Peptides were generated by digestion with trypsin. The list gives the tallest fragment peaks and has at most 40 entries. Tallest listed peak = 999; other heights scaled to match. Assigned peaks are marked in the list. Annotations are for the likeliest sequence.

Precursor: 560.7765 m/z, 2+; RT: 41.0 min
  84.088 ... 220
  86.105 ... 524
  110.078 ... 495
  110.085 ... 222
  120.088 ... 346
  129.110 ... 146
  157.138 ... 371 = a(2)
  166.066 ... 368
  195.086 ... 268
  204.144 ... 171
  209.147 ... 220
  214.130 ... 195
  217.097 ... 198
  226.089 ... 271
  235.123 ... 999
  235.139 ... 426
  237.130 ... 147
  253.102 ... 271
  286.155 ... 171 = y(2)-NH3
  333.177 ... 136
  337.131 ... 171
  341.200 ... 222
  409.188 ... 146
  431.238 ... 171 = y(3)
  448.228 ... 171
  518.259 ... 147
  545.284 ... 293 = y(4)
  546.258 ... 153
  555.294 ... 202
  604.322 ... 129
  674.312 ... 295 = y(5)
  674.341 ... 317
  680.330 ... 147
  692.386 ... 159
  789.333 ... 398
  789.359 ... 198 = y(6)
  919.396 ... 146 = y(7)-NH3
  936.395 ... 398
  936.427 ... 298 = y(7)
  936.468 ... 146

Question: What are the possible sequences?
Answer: AIFDENQQR
Assignment confidence: 99%

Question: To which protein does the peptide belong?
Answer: Agmatine deiminase (B0X64_05410, A0A2A6Y3R5, Helicobacter pylori), residues 259 to 267 (shared; other genes: 13).

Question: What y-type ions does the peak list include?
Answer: y3, y4, y5, y6 and y7.

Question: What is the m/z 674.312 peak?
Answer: m/z 674.312 is labelled y(5), which refers to the last 5 residues (ENQQR), charge 1+.